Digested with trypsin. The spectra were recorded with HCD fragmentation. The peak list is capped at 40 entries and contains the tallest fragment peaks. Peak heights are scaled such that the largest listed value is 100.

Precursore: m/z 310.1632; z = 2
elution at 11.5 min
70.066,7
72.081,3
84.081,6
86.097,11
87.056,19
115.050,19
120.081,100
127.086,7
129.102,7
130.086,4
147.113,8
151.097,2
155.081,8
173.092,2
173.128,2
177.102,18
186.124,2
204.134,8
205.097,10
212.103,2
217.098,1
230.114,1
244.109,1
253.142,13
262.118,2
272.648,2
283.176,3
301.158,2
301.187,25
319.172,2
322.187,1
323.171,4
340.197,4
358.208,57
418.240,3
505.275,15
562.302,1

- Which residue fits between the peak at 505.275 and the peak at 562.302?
  The spacing comes out at 57.027. That corresponds to glycine (G), residue mass 57.021.

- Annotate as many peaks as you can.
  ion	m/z
imm. F	120.081
y4	358.208
y3	301.187
a2	87.056
b2	115.050
int GF-28	177.102
y5	505.275
y5^2	253.142
int GF	205.097
y2	204.134
y1	147.113
int GP	155.081
y1-18	129.102
imm. P	70.066
int GP-28	127.086
imm. K-17	84.081
y1-17	130.086
y4-18	340.197
y3-18	283.176
y2-18	186.124
b3	262.118
prec-18^2	301.158
int GPG	212.103
b3-18	244.109
y6	562.302

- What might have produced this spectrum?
  * GGFGPGK (prob. 0.99)

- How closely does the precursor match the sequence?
  Using the theoretical m/z of 310.1636, one obtains an error of -1.1 ppm.

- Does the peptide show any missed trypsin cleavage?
  None.

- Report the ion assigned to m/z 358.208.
  m/z: 358.208 | Ion: y4 | Description: the last 4 residues (GPGK), charge 1+

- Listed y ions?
  y1, y2, y3, y4, y5 and y6.